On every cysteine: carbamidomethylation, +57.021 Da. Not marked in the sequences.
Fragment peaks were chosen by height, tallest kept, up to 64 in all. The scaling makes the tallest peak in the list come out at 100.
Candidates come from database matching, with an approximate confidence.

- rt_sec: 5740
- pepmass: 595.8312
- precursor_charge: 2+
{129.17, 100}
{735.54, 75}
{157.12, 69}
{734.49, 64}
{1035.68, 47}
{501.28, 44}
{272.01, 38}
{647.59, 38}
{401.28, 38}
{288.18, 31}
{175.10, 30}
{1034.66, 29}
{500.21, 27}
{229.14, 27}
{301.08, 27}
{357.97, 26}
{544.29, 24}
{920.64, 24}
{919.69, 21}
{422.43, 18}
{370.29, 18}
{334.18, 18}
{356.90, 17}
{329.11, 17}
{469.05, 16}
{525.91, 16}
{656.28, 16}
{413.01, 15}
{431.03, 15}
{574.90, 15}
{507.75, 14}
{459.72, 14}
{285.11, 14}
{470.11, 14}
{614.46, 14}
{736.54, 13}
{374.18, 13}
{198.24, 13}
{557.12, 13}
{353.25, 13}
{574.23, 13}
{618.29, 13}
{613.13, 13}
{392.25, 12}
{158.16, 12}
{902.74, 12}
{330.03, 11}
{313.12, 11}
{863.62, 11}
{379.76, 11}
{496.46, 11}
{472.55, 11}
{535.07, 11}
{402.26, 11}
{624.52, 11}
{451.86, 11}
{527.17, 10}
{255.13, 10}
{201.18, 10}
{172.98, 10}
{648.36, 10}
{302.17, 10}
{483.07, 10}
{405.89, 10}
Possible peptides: {"[Carbamyl]-LDGQSFVLIR": "probable"}
Chemical formula: C53H87N15O16
Cleavages seen: 9 of 9
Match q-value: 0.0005
From protein: Large ribosomal subunit protein bL9 (rplI, A9W8G1)
Residues: 72-81
Organism: Methylorubrum extorquens
Observed mass: 1189.648 Da
Order not shown by the fragments: none
Annotated peaks:
- a_1, 129.17
- b_1, 157.12
- y_1, 175.10
- b_2, 272.01
- y_2, 288.18
- a_3, 301.08
- b_3, 329.11
- y_3, 401.28
- y_3 M+1, 402.26
- y_4, 500.21
- b_5-NH3, 527.17
- b_5, 544.29
- y_5, 647.59
- y_6, 734.49
- y_9, 1034.66

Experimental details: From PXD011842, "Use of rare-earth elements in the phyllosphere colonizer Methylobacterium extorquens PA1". Sampled organism(s): Methylorubrum extorquens PA1. Conditions of this sample: strain: PA1; material: bacterial cells. The enzyme used for digestion was trypsin. Acquisition: HCD on Orbitrap Fusion. The fragment scans are low resolution (about ±0.5 m/z).